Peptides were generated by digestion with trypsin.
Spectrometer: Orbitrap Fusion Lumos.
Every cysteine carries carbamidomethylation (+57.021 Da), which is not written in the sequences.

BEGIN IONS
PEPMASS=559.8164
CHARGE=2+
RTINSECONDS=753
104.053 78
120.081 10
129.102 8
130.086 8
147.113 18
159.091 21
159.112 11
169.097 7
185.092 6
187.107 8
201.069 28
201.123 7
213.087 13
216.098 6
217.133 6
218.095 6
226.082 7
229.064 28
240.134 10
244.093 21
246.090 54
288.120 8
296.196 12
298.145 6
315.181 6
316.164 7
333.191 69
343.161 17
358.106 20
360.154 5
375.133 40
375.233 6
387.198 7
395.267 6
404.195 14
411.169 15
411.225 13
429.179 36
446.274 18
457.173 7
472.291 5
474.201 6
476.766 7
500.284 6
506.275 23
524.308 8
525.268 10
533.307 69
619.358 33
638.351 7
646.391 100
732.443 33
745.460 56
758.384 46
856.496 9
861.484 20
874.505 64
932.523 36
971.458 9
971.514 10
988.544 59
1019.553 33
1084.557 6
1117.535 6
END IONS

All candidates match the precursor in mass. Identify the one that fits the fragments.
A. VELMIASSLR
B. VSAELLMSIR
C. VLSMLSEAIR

Best fit: B

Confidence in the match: 99%
Fragment matches: y3 375.233; y4 506.275; y5 619.358; y6 732.443; y7 861.484; y8 932.523; y9 1019.553; b2 187.107; b2-H2O 169.097; b3-H2O 240.134; a2 159.112; internal SAE 288.120; M immonium 104.053